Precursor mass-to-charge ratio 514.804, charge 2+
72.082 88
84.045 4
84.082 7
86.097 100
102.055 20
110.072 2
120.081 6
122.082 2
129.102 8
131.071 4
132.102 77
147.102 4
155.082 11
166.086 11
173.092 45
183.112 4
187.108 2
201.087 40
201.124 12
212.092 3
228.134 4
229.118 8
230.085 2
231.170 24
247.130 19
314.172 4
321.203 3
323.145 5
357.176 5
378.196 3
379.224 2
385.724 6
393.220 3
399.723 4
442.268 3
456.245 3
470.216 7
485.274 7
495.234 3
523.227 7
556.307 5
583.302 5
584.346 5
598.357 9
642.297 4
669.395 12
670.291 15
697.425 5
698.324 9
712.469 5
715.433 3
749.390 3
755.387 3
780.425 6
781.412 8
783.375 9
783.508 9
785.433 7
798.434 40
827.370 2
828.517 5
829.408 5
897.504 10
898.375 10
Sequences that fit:
1. AELKNLEVL (0.99)
Modified residues: none; Calculated monoisotopic mass: 1027.5914 Da; Share of listed intensity explained: 71%; Order not fixed by the main ion series: A1-E2
Ions assigned: 72.082 is immonium V; 84.045 is immonium E-H2O; 84.082 is immonium K-NH3; 86.097 is immonium L/I; 102.055 is immonium E; 132.102 is y1; 173.092 is a2; 201.087 is b2; 201.124 is EV-CO internal; 228.134 is NL internal; 229.118 is EV internal; 231.170 is y2; 314.172 is b3; 357.176 is NLE internal; 399.723 is b7++; 442.268 is b4; 456.245 is NLEV internal; 485.274 is ELKN internal; 556.307 is b5; 669.395 is b6; 697.425 is y6-H2O; 715.433 is y6; 780.425 is b7-H2O; 781.412 is b7-NH3; 798.434 is b7; 828.517 is y7; 897.504 is b8

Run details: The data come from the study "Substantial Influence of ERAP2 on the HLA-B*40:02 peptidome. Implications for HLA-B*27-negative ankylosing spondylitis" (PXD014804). The sample was prepared from Homo sapiens. Experimental condition: strain: HMy2.C1R transfected with HLA-B*40:02; material: B lymphoblastoid cells; extract: HLA class I-bound peptides (W6/32 immunoaffinity, acid elution). Measurement was carried out with no protease digestion. Which instrument and fragmentation? Q Exactive and HCD.